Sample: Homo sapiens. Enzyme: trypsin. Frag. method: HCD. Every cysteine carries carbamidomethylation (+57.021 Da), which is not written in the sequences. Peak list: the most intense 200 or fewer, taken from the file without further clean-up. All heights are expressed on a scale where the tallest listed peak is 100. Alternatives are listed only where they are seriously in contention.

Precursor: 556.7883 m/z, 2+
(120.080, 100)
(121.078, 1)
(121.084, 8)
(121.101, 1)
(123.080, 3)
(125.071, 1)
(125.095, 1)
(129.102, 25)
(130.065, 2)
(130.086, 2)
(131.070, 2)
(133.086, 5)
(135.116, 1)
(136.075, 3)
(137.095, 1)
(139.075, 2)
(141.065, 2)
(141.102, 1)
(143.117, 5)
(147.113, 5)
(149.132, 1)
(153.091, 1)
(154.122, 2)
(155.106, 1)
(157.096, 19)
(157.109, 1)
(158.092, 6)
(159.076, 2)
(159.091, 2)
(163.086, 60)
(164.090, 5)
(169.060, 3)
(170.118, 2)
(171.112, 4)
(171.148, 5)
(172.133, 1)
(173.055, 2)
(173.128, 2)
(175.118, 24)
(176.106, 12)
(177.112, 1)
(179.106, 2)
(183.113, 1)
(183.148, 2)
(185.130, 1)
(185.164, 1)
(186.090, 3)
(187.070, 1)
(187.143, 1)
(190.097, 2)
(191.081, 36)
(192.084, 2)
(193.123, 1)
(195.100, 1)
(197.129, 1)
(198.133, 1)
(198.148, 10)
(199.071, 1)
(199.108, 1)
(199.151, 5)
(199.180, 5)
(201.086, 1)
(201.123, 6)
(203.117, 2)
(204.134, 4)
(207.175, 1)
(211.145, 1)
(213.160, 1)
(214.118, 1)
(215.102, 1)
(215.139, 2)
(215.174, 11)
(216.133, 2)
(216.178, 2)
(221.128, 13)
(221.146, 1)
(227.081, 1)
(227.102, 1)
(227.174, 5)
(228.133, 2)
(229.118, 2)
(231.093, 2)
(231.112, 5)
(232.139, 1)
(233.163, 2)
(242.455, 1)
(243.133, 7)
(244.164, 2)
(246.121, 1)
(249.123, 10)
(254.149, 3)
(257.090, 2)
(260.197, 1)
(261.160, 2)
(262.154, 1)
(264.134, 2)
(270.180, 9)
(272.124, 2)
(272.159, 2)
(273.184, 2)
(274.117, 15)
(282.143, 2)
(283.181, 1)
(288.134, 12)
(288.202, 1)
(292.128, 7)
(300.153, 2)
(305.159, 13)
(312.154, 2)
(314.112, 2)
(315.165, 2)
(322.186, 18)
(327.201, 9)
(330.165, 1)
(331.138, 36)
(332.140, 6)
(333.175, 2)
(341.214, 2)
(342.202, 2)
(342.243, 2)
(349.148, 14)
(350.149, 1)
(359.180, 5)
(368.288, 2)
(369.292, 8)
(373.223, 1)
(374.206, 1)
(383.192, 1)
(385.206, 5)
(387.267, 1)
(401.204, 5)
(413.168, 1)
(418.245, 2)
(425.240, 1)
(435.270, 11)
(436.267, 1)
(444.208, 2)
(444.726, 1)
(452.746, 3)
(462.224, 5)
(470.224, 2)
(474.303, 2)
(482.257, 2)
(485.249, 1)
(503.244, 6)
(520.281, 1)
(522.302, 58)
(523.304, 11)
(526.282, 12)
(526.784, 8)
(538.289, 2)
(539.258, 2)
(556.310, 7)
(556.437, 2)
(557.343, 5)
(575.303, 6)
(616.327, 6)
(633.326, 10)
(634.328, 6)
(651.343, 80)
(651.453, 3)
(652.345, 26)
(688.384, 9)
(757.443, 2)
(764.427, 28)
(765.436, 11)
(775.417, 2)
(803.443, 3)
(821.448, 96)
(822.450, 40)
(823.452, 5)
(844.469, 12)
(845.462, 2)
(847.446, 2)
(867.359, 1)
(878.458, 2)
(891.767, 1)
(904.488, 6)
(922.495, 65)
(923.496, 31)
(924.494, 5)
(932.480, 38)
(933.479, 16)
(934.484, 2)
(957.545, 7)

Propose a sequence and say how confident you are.
[Carbamyl]-FTGLESIFR (99%)

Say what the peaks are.
y1 175.118, y2 322.186, y3 435.270, y4 522.302, y5 651.343, y6 764.427, y7 821.448, y8 922.495, b1 191.081, b2 292.128, b3 349.148, y1-H2O 157.109, y1-NH3 158.092, y2-NH3 305.159, y3-NH3 418.245, y5-H2O 633.326, y6-NH3^2 374.206, y7-H2O 803.443, y8-H2O 904.488, y8-H2O^2 452.746, b2-H2O 274.117, b3-H2O 331.138, a1 163.086, a2 264.134, TG-H2O internal 141.065, GL-CO internal 143.117, TG internal 159.076, GL internal 171.112, SI-CO internal 173.128, SI-H2O internal 183.113, SI internal 201.123, LE-CO internal 215.139, IF-CO internal 233.163, LE internal 243.133, TGL-H2O internal 254.149, IF internal 261.160, TGL internal 272.159, GLE-H2O internal 282.143, GLE internal 300.153, LES-H2O internal 312.154, LES internal 330.165, TGLE internal 401.204, imm(F) 120.080, imm(F) 13C 121.084, a1 13C 164.090, b1 13C 192.084, b3-H2O 13C 332.140, b3 13C 350.149, y4 13C 523.304, y5-H2O 13C 634.328, y5 13C 652.345, y6 13C 765.436, y7 13C 822.450, y7 13C2 823.452, y8 13C 923.496, y8 13C2 924.494

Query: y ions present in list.
y1, y2, y3, y4, y5, y6, y7 and y8.